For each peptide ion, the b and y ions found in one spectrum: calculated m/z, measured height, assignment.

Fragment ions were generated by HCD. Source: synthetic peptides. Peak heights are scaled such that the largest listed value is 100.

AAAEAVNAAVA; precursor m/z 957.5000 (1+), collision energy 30
143.081,7 (b2)
214.119,20 (b3)
343.161,58 (b4)
414.198,85 (b5)
513.267,53 (b6)
627.310,36 (b7)
698.347,100 (b8)
769.384,45 (b9)

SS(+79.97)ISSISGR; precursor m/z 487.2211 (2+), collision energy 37
175.119,8 (y1)
232.140,3 (y2)
255.038,2 (b2)
319.172,15 (y3)
432.257,12 (y4)
519.289,32 (y5)
606.321,100 (y6)
719.405,6 (y7)

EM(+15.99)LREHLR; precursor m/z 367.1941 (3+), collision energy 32
175.119,62 (y1)
213.135,21 (y3++)
277.656,3 (y4++)
288.203,100 (y2)
355.706,63 (y5++)
412.248,100 (y6++)
425.262,37 (y3)
485.766,10 (y7++)
546.270,2 (b4)
554.305,29 (y4)

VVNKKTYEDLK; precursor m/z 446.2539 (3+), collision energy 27
147.113,22 (y1)
199.144,22 (b2)
260.197,85 (y2)
313.187,1 (b3)
335.716,3 (b6++)
375.224,3 (y3)
384.692,3 (y6++)
417.248,1 (b7++)
448.740,3 (y7++)
504.266,8 (y4)
512.787,11 (y8++)
539.282,76 (b9++)
569.377,3 (b5)
569.809,100 (y9++)
595.824,3 (b10++)
619.343,89 (y10++)
667.330,9 (y5)
768.377,16 (y6)
896.472,19 (y7)
1024.567,3 (y8)

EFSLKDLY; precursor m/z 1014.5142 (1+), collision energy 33
277.118,24 (b2)
364.150,76 (b3)
477.234,7 (b4)
538.287,65 (y4)
605.329,13 (b5)
651.371,14 (y5)
720.356,100 (b6)
738.403,7 (y6)
833.440,51 (b7)

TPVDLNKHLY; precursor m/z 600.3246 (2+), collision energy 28
182.081,58 (y1)
199.108,29 (b2)
295.165,27 (y2)
298.176,18 (b3)
413.203,18 (b4)
432.224,26 (y3)
451.740,5 (y7++)
453.246,32 (b8++)
501.274,23 (y8++)
509.788,93 (b9++)
526.287,7 (b5)
549.801,100 (y9++)
560.319,7 (y4)
640.330,4 (b6)
674.362,13 (y5)
768.425,10 (b7)
787.446,19 (y6)
902.473,49 (y7)
905.484,5 (b8)
1001.541,33 (y8)
1098.594,5 (y9)

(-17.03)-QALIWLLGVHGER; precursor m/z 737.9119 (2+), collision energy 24
175.119,6 (y1)
296.160,7 (b3)
304.162,2 (y2)
361.183,20 (y3)
384.212,4 (y7++)
409.245,57 (b4)
440.754,6 (y8++)
498.242,39 (y4)
533.793,61 (y9++)
590.335,19 (y10++)
595.324,87 (b5)
597.310,10 (y5)
646.877,7 (y11++)
654.332,100 (y6)
708.408,61 (b6)
767.416,80 (y7)
821.492,15 (b7)
878.513,11 (b8)
880.500,70 (y8)
977.582,4 (b9)
1066.579,54 (y9)
1114.641,10 (b10)
1171.662,2 (b11)
1179.663,3 (y10)
1300.705,3 (b12)

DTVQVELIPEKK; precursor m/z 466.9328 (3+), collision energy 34
147.113,13 (y1)
217.082,17 (b2)
251.155,10 (y4++)
275.208,30 (y2)
404.250,3 (y3)
444.209,6 (b4)
501.303,100 (y4)
543.277,7 (b5)
614.387,12 (y5)
672.320,3 (b6)
727.471,8 (y6)
856.514,15 (y7)
955.582,13 (y8)

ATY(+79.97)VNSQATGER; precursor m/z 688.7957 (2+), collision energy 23
173.092,16 (b2)
175.119,13 (y1)
304.162,5 (y2)
361.183,33 (y3)
416.122,54 (b3)
462.231,33 (y4)
515.190,60 (b4)
533.268,52 (y5)
602.753,22 (y10++)
629.233,28 (b5)
653.277,25 (y11++)
661.326,29 (y6)
716.265,12 (b6)
748.358,49 (y7)
844.324,15 (b7)
862.401,100 (y8)
915.361,12 (b8)
961.470,49 (y9)
1016.408,7 (b9)
1073.430,1 (b10)
1202.473,6 (b11)
1204.499,29 (y10)